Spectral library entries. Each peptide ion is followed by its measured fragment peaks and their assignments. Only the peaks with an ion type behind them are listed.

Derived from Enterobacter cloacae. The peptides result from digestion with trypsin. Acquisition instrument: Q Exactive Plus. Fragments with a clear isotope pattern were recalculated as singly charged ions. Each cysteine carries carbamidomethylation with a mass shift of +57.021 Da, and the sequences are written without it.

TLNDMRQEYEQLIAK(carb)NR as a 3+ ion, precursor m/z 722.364
175.119,"22" y1;
187.144,"100" a2;
215.139,"28" b2;
228.135,"8" int LN;
289.162,"7" y2;
460.263,"20" y3;
514.274,"21" y4-NH3;
531.300,"82" y4;
627.360,"20" y5-NH3;
644.385,"97" y5;
731.357,"7" b6;
740.441,"7" y6-NH3;
757.473,"37" y6;
868.507,"11" y7-NH3;
885.537,"15" y7;
988.447,"39" b8;
1014.575,"15" y8;
1123.530,"7" a9;
1151.517,"34" b9;
1280.563,"68" b10;
1390.616,"14" b11-H2O;
1408.615,"40" b11;
1521.706,"7" b12;
1704.863,"16" y13-NH3;
1721.880,"30" y13;
1933.922,"56" y15-NH3;
1950.948,"73" y15
Est. probability: 0.90

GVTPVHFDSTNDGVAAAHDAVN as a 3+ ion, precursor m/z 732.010
157.097,"25" b2;
232.129,"10" y2;
258.145,"21" b3;
324.131,"22" int AHD;
395.168,"22" int AAHD;
423.200,"10" int HDAV;
537.240,"55" y5-H2O;
555.252,"20" y5;
591.328,"10" b6;
626.288,"12" y6;
671.315,"13" y14++;
697.330,"37" y7;
749.361,"30" b15++;
751.341,"14" y8-NH3;
768.364,"95" y8;
924.461,"10" y10;
937.440,"10" b19-H2O++;
973.441,"16" b20-NH3++;
1023.484,"13" b10-H2O;
1270.573,"19" b12;
1310.568,"10" b13-NH3;
1327.608,"32" b13;
1776.854,"28" b18;
1891.854,"77" b19;
1962.901,"100" b20;
2061.964,"46" b21
Est. probability: 0.99